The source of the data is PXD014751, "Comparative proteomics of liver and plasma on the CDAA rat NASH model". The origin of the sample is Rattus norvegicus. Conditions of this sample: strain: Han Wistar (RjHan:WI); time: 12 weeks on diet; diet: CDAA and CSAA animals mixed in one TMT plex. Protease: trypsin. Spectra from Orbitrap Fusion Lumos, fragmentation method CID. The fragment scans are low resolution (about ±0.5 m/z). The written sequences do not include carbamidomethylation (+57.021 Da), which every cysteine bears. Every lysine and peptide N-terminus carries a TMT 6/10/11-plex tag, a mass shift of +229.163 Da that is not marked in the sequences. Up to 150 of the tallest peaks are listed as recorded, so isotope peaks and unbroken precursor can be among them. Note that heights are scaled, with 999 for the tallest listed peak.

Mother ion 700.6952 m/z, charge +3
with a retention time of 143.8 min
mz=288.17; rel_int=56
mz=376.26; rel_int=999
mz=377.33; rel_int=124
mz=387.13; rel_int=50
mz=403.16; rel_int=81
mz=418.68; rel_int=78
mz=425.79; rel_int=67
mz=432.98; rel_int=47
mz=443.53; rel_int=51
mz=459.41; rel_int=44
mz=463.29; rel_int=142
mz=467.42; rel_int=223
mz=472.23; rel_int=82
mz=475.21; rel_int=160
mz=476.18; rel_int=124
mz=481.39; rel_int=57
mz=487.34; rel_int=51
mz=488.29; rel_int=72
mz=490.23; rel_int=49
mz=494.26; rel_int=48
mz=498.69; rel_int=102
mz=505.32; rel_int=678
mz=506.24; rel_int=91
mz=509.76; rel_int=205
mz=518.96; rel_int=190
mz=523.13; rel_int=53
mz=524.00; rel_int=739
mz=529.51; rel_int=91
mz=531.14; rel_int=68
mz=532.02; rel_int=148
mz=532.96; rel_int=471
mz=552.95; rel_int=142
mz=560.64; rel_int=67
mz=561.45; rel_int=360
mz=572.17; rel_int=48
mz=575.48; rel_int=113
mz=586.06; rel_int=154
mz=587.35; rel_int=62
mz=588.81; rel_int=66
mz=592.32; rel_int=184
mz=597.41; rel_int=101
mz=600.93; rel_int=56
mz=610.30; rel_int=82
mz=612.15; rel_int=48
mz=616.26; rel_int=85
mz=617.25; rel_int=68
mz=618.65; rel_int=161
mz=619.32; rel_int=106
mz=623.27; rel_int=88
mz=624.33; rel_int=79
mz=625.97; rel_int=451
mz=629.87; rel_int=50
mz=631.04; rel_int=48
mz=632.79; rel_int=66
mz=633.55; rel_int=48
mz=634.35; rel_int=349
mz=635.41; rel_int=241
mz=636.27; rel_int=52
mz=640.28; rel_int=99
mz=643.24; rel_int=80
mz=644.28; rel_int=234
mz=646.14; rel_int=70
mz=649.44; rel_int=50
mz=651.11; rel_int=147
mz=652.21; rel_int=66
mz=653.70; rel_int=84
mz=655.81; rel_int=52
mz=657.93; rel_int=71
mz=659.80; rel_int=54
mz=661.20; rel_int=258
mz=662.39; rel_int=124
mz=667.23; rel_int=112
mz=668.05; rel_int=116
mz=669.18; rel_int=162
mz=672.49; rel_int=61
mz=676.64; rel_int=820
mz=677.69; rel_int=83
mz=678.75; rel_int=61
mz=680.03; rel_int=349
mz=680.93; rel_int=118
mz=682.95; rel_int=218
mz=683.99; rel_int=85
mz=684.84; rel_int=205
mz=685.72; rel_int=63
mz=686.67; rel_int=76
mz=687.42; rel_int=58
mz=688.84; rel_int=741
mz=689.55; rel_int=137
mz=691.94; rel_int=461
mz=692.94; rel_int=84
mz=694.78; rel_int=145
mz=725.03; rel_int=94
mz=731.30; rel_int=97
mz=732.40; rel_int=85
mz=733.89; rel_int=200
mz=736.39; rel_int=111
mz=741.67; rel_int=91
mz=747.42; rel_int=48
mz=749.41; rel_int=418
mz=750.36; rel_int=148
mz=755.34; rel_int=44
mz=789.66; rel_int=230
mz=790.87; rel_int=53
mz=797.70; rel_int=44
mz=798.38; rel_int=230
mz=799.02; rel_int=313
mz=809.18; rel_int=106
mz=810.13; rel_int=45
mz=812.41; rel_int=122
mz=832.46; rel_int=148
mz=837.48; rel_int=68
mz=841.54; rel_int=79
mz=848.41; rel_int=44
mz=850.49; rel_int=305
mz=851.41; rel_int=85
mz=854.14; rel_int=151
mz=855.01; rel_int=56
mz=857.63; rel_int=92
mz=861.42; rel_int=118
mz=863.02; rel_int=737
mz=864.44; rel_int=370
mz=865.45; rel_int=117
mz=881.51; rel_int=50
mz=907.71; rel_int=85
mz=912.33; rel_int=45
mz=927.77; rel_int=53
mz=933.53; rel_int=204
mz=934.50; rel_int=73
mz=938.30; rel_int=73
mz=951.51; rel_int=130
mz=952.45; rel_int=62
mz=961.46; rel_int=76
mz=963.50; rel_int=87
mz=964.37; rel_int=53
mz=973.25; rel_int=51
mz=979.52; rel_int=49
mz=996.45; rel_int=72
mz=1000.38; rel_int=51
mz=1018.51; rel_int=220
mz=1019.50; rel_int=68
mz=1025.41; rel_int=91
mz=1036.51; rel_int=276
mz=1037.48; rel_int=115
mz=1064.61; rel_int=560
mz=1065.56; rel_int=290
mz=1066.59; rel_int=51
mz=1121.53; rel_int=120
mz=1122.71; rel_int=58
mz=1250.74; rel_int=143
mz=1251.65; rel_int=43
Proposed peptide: YTELQSLGETDEEK
Confidence: very strong, 99%
Other possibilities: none found
Mods: only the fixed ones
Molecular formula: C85[13C]8H148N18[15N]2O34
Share of listed intensity explained: 49%
Source protein: Small ribosomal subunit protein mS23 (Mrps23, D3ZIN7)
Organism: Rattus norvegicus
Precursor neutral mass: 2099.064 Da
Order not fixed by the main ion series: Y1-T2
Labelled peaks:
- y1, 376.26
- y2, 505.32
- y3, 634.35
- y4, 749.41
- y5, 850.49
- y6, 979.52
- y7, 1036.51
- y7^2, 518.96
- y8^2, 575.48
- y10^2, 682.95
- b2, 494.26
- b3, 623.27
- b4, 736.39
- b5, 864.44
- b6, 951.51
- b7, 1064.61
- b7^2, 532.96
- b8, 1121.53
- b8^2, 561.45
- b9, 1250.74
- b9^2, 625.97
- b10^2, 676.64
- b11^2, 733.89
- b12^2, 798.38
- b13^2, 863.02
- y2-H2O, 487.34
- y2-NH3, 488.29
- y5-H2O, 832.46
- y6-H2O, 961.46
- b6-H2O, 933.53
- b7-H2O^2, 524.00
- b11-H2O^2, 725.03
- prec-H2O^3, 694.78
- y1 M+1, 377.33
- y2 M+1, 506.24
- y4 M+1, 750.36
- y5 M+1, 851.41
- b5 M+1, 865.45
- b6 M+1, 952.45
- y7 M+1, 1037.48
- b7 M+1, 1065.56
- b8 M+1, 1122.71
- b9 M+1, 1251.65